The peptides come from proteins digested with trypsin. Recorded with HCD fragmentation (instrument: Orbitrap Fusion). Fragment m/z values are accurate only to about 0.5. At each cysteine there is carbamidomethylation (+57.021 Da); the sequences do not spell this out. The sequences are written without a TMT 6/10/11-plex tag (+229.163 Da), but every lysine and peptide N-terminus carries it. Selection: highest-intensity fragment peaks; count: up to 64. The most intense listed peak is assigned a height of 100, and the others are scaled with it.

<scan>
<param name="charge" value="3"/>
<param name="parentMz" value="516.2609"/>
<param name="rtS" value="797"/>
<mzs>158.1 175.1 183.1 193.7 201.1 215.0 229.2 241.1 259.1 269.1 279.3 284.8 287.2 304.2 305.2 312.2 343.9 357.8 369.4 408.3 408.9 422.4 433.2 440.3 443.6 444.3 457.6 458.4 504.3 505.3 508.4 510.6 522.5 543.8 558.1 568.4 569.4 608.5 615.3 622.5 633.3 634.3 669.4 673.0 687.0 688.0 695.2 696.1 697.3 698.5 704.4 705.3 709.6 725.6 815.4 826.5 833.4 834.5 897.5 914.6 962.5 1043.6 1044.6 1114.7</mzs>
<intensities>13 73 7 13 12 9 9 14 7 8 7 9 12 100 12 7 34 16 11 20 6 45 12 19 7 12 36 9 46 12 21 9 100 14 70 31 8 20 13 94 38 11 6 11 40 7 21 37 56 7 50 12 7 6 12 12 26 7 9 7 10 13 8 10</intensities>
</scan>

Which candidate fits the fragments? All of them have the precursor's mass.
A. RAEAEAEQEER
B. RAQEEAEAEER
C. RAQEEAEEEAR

RAQEEAEAEER, option B. How many b and y ions does each candidate match? 10 for A, 20 for B and 15 for C.

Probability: 99%
Marked peaks: 175.1 = y(1) | 304.2 = y(2) | 433.2 = y(3) | 504.3 = y(4) | 633.3 = y(5) | 704.4 = y(6) | 833.4 = y(7) | 962.5 = y(8) | 193.7 = b(1)++ | 229.2 = b(2)++ | 357.8 = b(4)++ | 422.4 = b(5)++ | 914.6 = b(6) | 457.6 = b(6)++ | 1043.6 = b(7) | 522.5 = b(7)++ | 1114.7 = b(8) | 558.1 = b(8)++ | 622.5 = b(9)++ | 687.0 = b(10)++ | 158.1 = y(1)-NH3 | 287.2 = y(2)-NH3 | 615.3 = y(5)-H2O | 343.9 = y(6)-H2O++ | 408.3 = y(7)-H2O++ | 440.3 = b(2)-NH3 | 826.5 = b(5)-NH3 | 897.5 = b(6)-NH3 | 510.6 = precursor-H2O+++ | 505.3 = y(4) 13C | 634.3 = y(5) 13C | 705.3 = y(6) 13C | 834.5 = y(7) 13C | 1044.6 = b(7) 13C